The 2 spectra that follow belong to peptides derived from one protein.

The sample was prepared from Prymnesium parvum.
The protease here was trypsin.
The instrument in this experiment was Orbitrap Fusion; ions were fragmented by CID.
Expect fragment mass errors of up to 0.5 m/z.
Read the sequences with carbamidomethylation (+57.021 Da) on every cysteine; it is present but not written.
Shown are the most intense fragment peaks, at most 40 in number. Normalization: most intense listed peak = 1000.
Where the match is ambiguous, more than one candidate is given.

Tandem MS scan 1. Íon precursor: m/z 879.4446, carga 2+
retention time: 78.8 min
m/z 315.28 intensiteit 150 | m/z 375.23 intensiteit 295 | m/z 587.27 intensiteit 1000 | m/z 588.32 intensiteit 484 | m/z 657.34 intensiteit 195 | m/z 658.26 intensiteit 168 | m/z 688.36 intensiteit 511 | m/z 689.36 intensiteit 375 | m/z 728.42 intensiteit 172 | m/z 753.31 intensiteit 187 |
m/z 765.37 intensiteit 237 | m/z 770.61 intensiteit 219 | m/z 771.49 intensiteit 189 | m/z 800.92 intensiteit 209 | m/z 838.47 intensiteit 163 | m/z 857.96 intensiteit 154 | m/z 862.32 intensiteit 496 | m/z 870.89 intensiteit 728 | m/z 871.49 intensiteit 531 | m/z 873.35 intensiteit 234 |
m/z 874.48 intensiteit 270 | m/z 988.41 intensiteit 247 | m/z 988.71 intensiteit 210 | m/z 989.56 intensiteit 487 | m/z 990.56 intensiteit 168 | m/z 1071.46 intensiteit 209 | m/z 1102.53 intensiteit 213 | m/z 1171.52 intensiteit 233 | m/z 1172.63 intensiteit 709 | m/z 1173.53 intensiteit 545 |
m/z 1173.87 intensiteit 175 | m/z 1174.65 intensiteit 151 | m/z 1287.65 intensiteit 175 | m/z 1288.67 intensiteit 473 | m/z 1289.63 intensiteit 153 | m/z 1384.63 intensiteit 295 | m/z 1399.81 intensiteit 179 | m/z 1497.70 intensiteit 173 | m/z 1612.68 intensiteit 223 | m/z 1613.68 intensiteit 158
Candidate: ASALQDAIDGKTPDLDK (confidence 99%)
Peak annotations: {"y3": 375.23, "y5": 587.27, "y6": 688.36, "y8": 873.35, "y9": 988.41, "y11": 1172.63, "y12": 1287.65, "y14(2+)": 765.37, "b7": 657.34, "b8": 770.61, "b12": 1171.52, "b8-NH3": 753.31, "a4": 315.28, "p-H2O(2+)": 870.89, "y5+i": 588.32, "y11+i": 1173.53}

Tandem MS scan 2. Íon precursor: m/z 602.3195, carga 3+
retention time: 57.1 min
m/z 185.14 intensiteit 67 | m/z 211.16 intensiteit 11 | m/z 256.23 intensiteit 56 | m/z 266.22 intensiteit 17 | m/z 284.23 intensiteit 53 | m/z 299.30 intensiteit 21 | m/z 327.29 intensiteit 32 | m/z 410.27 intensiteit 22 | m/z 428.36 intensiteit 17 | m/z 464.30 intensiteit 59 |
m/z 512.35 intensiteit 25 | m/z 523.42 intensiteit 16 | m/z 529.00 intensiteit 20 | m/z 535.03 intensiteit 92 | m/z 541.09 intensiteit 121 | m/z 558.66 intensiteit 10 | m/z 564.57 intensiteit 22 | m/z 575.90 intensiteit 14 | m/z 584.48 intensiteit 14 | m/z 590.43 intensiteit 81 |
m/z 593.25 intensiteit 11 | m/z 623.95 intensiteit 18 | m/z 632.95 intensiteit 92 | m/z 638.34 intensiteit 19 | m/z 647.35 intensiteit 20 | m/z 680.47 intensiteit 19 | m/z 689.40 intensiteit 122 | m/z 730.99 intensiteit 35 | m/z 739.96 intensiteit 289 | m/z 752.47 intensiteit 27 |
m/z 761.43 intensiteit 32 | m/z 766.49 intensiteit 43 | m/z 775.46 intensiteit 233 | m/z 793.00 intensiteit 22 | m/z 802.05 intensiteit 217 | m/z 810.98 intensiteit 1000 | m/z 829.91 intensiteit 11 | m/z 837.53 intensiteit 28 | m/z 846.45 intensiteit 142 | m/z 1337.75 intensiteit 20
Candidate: LAAATLNTADHTIIDHK (confidence 99%)
Peak annotations: {"y2": 284.23, "y4": 512.35, "y11(2+)": 632.95, "y12(2+)": 689.40, "y13(2+)": 739.96, "y14(2+)": 775.46, "y15(2+)": 810.98, "y15(3+)": 541.09, "b2": 185.14, "b3": 256.23, "b4": 327.29, "b5": 428.36, "b13(2+)": 647.35, "b15(2+)": 761.43, "y13-H2O(2+)": 730.99, "y14-H2O(2+)": 766.49, "y15-H2O(2+)": 802.05, "y15-H2O(3+)": 535.03, "y16-H2O(2+)": 837.53, "b5-H2O": 410.27, "b15-H2O(2+)": 752.47, "a4": 299.30, "y16(2+) or y7-NH3": 846.45}

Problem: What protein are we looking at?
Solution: Transketolase (AB1Y20_001619, A0AB34K965).

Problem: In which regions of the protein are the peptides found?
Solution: LAAATLNTADHTIIDHK (178-194), ASALQDAIDGKTPDLDK (367-383).

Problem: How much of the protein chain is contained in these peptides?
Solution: covered=34; length=697 residues; coverage=5%